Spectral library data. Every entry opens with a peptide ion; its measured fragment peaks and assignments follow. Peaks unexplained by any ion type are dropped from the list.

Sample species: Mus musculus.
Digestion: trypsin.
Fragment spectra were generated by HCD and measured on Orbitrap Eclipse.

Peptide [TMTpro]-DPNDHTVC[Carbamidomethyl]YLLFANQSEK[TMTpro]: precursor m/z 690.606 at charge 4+
110.07 (rel. 0.063) = immonium H
120.08 (rel. 0.423) = immonium F
136.08 (rel. 0.093) = immonium Y
186.09 (rel. 0.038) = internal-AN
191.12 (rel. 0.047) = internal-FA-CO
219.11 (rel. 0.038) = internal-FA
233.17 (rel. 0.040) = internal-LF-CO
243.11 (rel. 0.052) = internal-NQ
261.16 (rel. 0.032) = internal-LF
305.22 (rel. 0.065) = whole tag
324.10 (rel. 0.038) = internal-C[Carbamidomethyl]Y
389.23 (rel. 0.064) = y4-H2O++
420.24 (rel. 0.395) = b1
437.19 (rel. 0.047) = internal-C[Carbamidomethyl]YL
442.22 (rel. 0.176) = b5++
451.32 (rel. 0.542) = y1
483.73 (rel. 0.212) = b6-H2O++
492.74 (rel. 0.374) = b6++
533.27 (rel. 0.243) = b7-H2O++
542.27 (rel. 0.333) = b7++
562.35 (rel. 0.111) = y2-H2O
580.36 (rel. 0.430) = y2
613.28 (rel. 0.071) = b8-H2O++
622.29 (rel. 0.868) = b8++
631.34 (rel. 0.032) = b3
649.39 (rel. 0.048) = y3-H2O
667.40 (rel. 0.649) = y3
694.82 (rel. 0.074) = b9-H2O++
703.82 (rel. 1.000) = b9++
746.37 (rel. 0.441) = b4
751.36 (rel. 0.072) = b10-H2O++
760.36 (rel. 0.939) = b10++
777.44 (rel. 0.032) = y4-H2O
778.43 (rel. 0.092) = y4-NH3
795.46 (rel. 0.075) = y4
816.91 (rel. 0.306) = b11++
883.42 (rel. 0.086) = b5
892.47 (rel. 0.046) = y5-NH3
909.50 (rel. 0.064) = y5
963.51 (rel. 0.034) = y6-NH3
984.47 (rel. 0.050) = b6
1083.54 (rel. 0.051) = b7
P(correct): 0.99

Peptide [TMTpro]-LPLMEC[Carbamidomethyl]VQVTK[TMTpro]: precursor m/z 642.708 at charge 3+
200.14 (rel. 0.044) = internal-VQ-CO
228.13 (rel. 0.067) = internal-VQ
232.11 (rel. 0.087) = internal-C[Carbamidomethyl]V-CO
260.11 (rel. 0.040) = internal-C[Carbamidomethyl]V
261.09 (rel. 0.073) = internal-ME
272.07 (rel. 0.028) = internal-EC[Carbamidomethyl]-H2O
276.69 (rel. 0.031) = y2++
290.08 (rel. 0.036) = internal-EC[Carbamidomethyl]
305.21 (rel. 0.072) = whole tag
388.17 (rel. 0.048) = internal-C[Carbamidomethyl]VQ
390.30 (rel. 0.083) = a1
418.30 (rel. 0.671) = b1
421.12 (rel. 0.027) = internal-MEC[Carbamidomethyl]
451.32 (rel. 0.328) = y1
471.23 (rel. 0.039) = internal-PLME
515.35 (rel. 0.049) = b2
534.36 (rel. 0.023) = y2-H2O
552.37 (rel. 0.902) = y2
600.44 (rel. 0.085) = a3
628.44 (rel. 1.000) = b3
631.26 (rel. 0.025) = internal-PLMEC[Carbamidomethyl]
633.43 (rel. 0.020) = y3-H2O
651.44 (rel. 0.386) = y3
731.48 (rel. 0.044) = a4
759.48 (rel. 0.485) = b4
761.48 (rel. 0.041) = y4-H2O
762.47 (rel. 0.159) = y4-NH3
779.50 (rel. 0.216) = y4
860.52 (rel. 0.032) = a5
878.56 (rel. 0.052) = y5
888.52 (rel. 0.453) = b5
1020.55 (rel. 0.066) = a6
1048.55 (rel. 0.234) = b6
1119.62 (rel. 0.021) = a7
1147.62 (rel. 0.069) = b7
1275.68 (rel. 0.019) = b8
P(correct): 0.99

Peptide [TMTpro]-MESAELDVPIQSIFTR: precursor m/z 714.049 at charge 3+
120.08 (rel. 0.038) = immonium F
158.09 (rel. 0.022) = y1-NH3
175.12 (rel. 0.078) = y1
183.15 (rel. 0.198) = internal-PI-CO
197.13 (rel. 0.038) = internal-VP
198.09 (rel. 0.022) = internal-QS-H2O
201.09 (rel. 0.034) = internal-AE
211.14 (rel. 0.062) = internal-PI
216.10 (rel. 0.023) = internal-QS
229.12 (rel. 0.035) = internal-LD
259.14 (rel. 0.029) = y2-NH3
276.17 (rel. 0.026) = y2
305.21 (rel. 0.033) = whole tag
311.17 (rel. 0.041) = internal-IQS-H2O
329.18 (rel. 0.026) = internal-IQS
339.20 (rel. 0.096) = internal-PIQ
340.15 (rel. 0.029) = internal-ELD-H2O
358.16 (rel. 0.018) = internal-ELD
406.21 (rel. 0.051) = y3-NH3
408.26 (rel. 0.031) = a1
423.24 (rel. 0.054) = y3
426.24 (rel. 0.073) = internal-PIQS
436.26 (rel. 0.140) = b1
481.28 (rel. 0.021) = y8++
536.32 (rel. 0.032) = y4
537.30 (rel. 0.025) = a2
565.30 (rel. 0.184) = b2
623.35 (rel. 0.170) = y5
624.34 (rel. 0.037) = a3
634.32 (rel. 0.177) = b3-H2O
652.33 (rel. 0.256) = b3
695.37 (rel. 0.076) = a4
705.36 (rel. 0.072) = b4-H2O
723.37 (rel. 0.331) = b4
733.40 (rel. 0.039) = y6-H2O
734.38 (rel. 0.055) = y6-NH3
751.41 (rel. 0.293) = y6
824.42 (rel. 0.084) = a5
834.40 (rel. 0.029) = b5-H2O
852.41 (rel. 0.560) = b5
864.49 (rel. 0.155) = y7
943.54 (rel. 0.046) = y8-H2O
944.52 (rel. 0.040) = y8-NH3
961.55 (rel. 1.000) = y8
965.49 (rel. 0.044) = b6
1060.62 (rel. 0.082) = y9
1062.51 (rel. 0.030) = b7-H2O
1080.52 (rel. 0.390) = b7
1175.64 (rel. 0.102) = y10
1179.59 (rel. 0.029) = b8
1288.73 (rel. 0.020) = y11
P(correct): 0.99

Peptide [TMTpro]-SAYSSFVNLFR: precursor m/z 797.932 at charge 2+
120.08 (rel. 0.602) = immonium F
136.08 (rel. 0.368) = immonium Y
158.09 (rel. 0.201) = y1-NH3
175.12 (rel. 1.000) = y1
305.16 (rel. 0.181) = y2-NH3
305.21 (rel. 0.434) = whole tag
322.19 (rel. 0.215) = y2
392.25 (rel. 0.344) = b1
463.28 (rel. 0.320) = b2
532.29 (rel. 0.164) = y4-NH3
549.31 (rel. 0.143) = y4
626.35 (rel. 0.178) = b3
713.38 (rel. 0.164) = b4
782.40 (rel. 0.329) = b5-H2O
800.41 (rel. 0.392) = b5
882.49 (rel. 0.155) = y7
947.48 (rel. 0.422) = b6
969.51 (rel. 0.184) = y8
1046.55 (rel. 0.175) = b7
1132.58 (rel. 0.159) = y9
1160.59 (rel. 0.188) = b8
1203.62 (rel. 0.552) = y10
P(correct): 0.99